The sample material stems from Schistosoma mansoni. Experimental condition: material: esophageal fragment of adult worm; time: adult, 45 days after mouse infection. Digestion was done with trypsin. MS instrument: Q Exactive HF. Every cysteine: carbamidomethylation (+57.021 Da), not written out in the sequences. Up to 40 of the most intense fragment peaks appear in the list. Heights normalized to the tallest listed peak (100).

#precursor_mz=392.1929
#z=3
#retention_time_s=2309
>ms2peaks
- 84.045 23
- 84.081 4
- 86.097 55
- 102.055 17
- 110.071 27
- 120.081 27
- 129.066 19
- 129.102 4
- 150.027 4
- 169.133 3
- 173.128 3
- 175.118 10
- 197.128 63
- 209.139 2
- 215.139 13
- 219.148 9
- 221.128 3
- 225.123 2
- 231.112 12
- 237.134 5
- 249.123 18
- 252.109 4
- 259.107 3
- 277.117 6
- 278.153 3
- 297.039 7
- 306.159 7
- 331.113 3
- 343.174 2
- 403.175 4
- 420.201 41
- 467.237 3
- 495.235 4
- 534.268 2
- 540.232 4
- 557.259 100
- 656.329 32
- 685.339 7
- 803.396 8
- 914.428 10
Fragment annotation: 557.259 = y4+; 86.097 = Imm-L/I; 420.201 = y3+; 656.329 = y5+; 110.071 = Imm-H; 120.081 = Imm-F; 84.045 = Imm-E-H2O; 249.123 = EF-CO internal; 102.055 = a1+; 215.139 = a2+; 175.118 = y1+; 914.428 = y7-H2O+; 803.396 = y6+; 306.159 = y2+; 277.117 = EF internal; 237.134 = VH internal; 252.109 = HN internal; 403.175 = y3-NH3+; 540.232 = y4-NH3+; 259.107 = EF-H2O internal; 209.139 = VH-CO internal; 225.123 = b2-H2O+
Best hit: EIEFVHNMR
Confidence: almost certain, 99%
Elemental formula: C51H79N15O15S
Calculated monoisotopic mass: 1173.5601 Da
Matched intensity: 73%
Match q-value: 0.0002
Source protein: EF-hand domain-containing protein (A0A5K4FCA5)
Observed mass: 1173.557 Da
Order taken from the database: E1-E3